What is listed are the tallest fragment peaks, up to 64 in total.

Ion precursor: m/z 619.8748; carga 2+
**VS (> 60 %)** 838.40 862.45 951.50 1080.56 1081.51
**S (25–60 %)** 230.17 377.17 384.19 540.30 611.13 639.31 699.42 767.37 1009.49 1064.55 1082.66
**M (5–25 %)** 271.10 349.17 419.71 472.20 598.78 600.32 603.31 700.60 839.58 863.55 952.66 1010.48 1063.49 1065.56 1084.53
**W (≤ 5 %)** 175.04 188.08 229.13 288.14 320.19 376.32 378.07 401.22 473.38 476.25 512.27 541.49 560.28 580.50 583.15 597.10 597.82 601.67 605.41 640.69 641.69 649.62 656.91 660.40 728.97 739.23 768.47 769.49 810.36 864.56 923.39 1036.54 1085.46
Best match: (tmt)-FYVQALLR
Reliability: 99%
Modified residues: a TMT 6/10/11-plex tag on the N-terminus; Elemental formula: C57[13C]4H96N13[15N]O13; Calculated monoisotopic mass: 1237.7386 Da; Share of listed intensity explained: 61%; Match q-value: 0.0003; Order not shown by the fragments: none
Peak identities: [(175.04, "y1"), (271.10, "y2-NH3"), (288.14, "y2"), (349.17, "a1"), (377.17, "b1"), (378.07, "b1 iso1"), (384.19, "y3-NH3"), (401.22, "y3"), (472.20, "y4"), (473.38, "y4 iso1"), (512.27, "a2"), (540.30, "b2"), (541.49, "b2 iso1"), (600.32, "y5"), (611.13, "precursor-H2O++"), (639.31, "b3"), (699.42, "y6"), (700.60, "y6 iso1"), (767.37, "b4"), (768.47, "b4 iso1"), (838.40, "b5"), (839.58, "b5 iso1"), (862.45, "y7"), (863.55, "y7 iso1"), (951.50, "b6"), (952.66, "b6 iso1"), (1036.54, "a7"), (1064.55, "b7"), (1065.56, "b7 iso1")]

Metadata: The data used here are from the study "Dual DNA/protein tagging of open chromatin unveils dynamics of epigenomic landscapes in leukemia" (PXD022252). Taxon: Homo sapiens. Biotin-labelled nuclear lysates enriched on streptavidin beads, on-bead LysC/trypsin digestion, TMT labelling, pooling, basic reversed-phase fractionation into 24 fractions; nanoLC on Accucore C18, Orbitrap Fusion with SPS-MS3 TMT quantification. The sample: material: nuclear lysate; extract: streptavidin enrichment of biotin-tagged chromatin proteins. The protease here was trypsin. MS instrument: LTQ Orbitrap | fragmentation: CID. Fragments were measured at unit resolution, so match them within 0.5 m/z.